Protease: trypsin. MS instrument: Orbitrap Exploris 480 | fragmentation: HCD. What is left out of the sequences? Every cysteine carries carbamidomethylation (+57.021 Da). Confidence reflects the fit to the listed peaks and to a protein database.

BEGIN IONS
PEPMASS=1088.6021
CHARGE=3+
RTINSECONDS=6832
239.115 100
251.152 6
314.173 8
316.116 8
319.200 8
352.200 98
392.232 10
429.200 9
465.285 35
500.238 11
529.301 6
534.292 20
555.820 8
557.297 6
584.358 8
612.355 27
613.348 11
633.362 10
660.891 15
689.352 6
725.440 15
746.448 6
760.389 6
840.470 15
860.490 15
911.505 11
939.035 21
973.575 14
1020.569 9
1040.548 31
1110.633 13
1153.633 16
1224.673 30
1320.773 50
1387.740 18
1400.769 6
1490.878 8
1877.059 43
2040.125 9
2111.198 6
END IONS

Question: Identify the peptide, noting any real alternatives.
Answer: THLLFLDAELAYPTSTGLPLHLNLVGSATAK
ID confidence: 0.99

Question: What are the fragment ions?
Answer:
319.200 y3
534.292 y6
633.362 y7
746.448 y8
860.490 y9
973.575 y10
1110.633 y11
555.820 y11++
1320.773 y13
660.891 y13++
1490.878 y15
1877.059 y19
939.035 y19++
2040.125 y20
1020.569 y20++
239.115 b2
352.200 b3
465.285 b4
612.355 b5
725.440 b6
840.470 b7
911.505 b8
1040.548 b9
1153.633 b10
1224.673 b11
1387.740 b12
584.358 a5
251.152 internal HL
314.173 internal AEL
316.116 internal DAE
429.200 internal LDAE
557.297 internal PTSTGL